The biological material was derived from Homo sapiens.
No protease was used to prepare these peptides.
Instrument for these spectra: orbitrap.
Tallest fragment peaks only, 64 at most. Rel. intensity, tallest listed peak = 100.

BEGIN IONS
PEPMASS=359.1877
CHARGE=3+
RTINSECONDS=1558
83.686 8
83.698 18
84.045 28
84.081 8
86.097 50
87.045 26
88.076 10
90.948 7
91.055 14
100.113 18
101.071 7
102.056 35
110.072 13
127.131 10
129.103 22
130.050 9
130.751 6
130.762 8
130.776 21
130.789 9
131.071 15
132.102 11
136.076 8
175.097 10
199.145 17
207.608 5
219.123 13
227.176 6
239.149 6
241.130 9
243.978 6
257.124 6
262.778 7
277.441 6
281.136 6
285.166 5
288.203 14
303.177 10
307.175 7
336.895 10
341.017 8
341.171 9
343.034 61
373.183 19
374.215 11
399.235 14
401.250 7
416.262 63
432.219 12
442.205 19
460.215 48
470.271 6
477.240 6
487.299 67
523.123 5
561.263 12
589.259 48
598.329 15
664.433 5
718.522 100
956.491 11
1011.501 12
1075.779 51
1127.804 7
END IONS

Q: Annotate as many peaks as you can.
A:
y1: 132.102
y2: 288.203
y3: 416.262
y4: 487.299
b3: 373.183
b4: 460.215
b5: 589.259
y3-NH3: 399.235
y4-NH3: 470.271
y5-H2O: 598.329
y8-H2O: 956.491
b2-NH3: 241.130
b4-H2O: 442.205
a4: 432.219
a5: 561.263
immonium E-H2O: 84.045
immonium L/I: 86.097
immonium Q: 101.071
immonium E: 102.056

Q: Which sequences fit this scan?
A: TRDSEAQRL
Confidence: 99%